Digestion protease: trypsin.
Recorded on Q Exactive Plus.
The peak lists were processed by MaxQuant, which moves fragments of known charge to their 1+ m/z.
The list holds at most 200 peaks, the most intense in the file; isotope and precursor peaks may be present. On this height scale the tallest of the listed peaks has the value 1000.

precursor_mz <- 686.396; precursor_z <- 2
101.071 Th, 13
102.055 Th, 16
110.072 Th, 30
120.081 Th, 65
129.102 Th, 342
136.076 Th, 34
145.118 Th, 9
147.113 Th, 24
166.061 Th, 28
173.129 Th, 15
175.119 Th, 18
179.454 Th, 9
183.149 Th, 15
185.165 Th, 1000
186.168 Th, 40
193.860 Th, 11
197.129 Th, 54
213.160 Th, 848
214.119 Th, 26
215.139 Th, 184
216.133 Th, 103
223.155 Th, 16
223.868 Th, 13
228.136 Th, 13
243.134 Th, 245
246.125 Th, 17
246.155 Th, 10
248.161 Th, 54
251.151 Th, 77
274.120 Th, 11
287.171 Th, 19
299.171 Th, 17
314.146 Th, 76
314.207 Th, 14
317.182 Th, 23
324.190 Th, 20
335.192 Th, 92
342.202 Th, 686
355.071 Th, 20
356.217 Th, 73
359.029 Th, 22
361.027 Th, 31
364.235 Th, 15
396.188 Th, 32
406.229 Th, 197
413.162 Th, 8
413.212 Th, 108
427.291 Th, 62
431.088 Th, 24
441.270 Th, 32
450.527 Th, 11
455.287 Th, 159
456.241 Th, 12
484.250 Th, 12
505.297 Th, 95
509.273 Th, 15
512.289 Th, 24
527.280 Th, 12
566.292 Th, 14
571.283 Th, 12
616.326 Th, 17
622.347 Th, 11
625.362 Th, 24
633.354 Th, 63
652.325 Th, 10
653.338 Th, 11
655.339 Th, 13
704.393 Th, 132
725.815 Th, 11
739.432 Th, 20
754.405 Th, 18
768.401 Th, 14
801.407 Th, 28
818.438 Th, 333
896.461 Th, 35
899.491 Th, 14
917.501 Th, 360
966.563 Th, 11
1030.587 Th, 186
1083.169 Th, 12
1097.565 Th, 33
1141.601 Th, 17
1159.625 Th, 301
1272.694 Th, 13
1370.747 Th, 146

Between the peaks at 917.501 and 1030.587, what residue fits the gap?
The match is leucine or isoleucine (L/I): gap 113.086, residue mass 113.084.

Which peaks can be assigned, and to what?
101.07  imm Q
102.06  y1-H2O
185.17  a2
186.17  a2 M+1
213.16  b2
214.12  internal VN
215.14  internal LE-CO
216.13  internal SK
228.14  internal QV
243.13  internal LE
248.16  y2
287.17  internal ASK
299.17  internal AQV
314.15  internal NAQ
314.21  a3
317.18  y6++
324.19  b3-H2O
335.19  y3
342.20  b3
356.22  internal LEI
406.23  y4
413.21  internal VNAQ
427.29  a4
455.29  b4
505.30  y5
616.33  y6-NH3
633.35  y6
704.39  y7
739.43  b7
801.41  y8-NH3
818.44  y8
899.49  y9-H2O
917.50  y9
966.56  b9
1030.59  y10
1159.63  y11

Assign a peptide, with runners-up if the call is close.
VLEIVNAQVASKT (0.99)